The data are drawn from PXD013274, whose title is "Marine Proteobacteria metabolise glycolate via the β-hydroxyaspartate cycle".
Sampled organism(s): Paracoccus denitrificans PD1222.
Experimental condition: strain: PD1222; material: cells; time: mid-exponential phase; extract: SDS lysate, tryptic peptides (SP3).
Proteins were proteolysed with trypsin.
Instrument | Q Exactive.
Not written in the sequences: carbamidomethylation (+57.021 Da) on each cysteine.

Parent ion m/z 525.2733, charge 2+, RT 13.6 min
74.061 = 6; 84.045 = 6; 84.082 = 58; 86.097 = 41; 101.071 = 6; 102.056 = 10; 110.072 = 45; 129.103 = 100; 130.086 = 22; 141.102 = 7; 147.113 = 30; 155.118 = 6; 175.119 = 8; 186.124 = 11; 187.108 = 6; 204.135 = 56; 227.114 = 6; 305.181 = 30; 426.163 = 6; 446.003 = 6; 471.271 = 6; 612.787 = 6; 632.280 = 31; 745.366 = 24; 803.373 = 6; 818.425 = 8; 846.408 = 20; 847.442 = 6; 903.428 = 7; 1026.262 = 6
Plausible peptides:
- SRVCELTGK - 0.99
Modified residues: only the fixed ones | Explained intensity: 79% | Bonds covered: 4 of 8 | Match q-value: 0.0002 | Protein's organism: Paracoccus denitrificans
Fragment assignments:
y1-H2O+	129.103
Imm-K-NH3	84.082
y2+	204.135
Imm-L/I	86.097
b5+	632.280
y3+	305.181
y1+	147.113
b6+	745.366
y1-NH3+	130.086
b7+	846.408
y2-H2O+	186.124
Imm-E	102.056
b8+	903.428
y2-NH3+	187.108
b2-NH3+	227.114
Imm-E-H2O	84.045
Imm-T	74.061